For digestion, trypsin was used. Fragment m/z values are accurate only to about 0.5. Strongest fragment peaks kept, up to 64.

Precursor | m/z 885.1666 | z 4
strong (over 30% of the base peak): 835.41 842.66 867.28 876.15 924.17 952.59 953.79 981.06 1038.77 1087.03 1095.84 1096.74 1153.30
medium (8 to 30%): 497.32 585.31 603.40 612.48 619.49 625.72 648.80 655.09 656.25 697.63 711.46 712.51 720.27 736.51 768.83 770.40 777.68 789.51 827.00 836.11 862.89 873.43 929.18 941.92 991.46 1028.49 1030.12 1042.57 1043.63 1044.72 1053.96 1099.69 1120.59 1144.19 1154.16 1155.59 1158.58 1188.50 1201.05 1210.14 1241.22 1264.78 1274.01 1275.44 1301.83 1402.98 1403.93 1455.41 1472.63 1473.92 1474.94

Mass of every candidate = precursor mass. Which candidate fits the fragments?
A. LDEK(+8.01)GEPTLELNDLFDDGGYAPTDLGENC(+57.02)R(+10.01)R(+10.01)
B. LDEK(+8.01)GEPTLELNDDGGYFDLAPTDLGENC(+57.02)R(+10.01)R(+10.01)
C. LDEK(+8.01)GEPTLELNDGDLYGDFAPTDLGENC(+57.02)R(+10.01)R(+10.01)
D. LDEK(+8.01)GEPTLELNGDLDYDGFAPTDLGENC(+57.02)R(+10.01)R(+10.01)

B, peptide LDEK(+8.01)GEPTLELNDDGGYFDLAPTDLGENC(+57.02)R(+10.01)R(+10.01).

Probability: 0.99
Annotated peaks: y10++ = 619.49; y12++ = 711.46; y14++ = 842.66; y15++ = 924.17; y16++ = 952.59; y17++ = 981.06; y18++ = 1038.77; y19++ = 1095.84; y20++ = 1153.30; y22++ = 1274.01; y25+++ = 953.79; b9 = 991.46; b10 = 1120.59; b14++ = 789.51; b23-H2O++ = 1241.22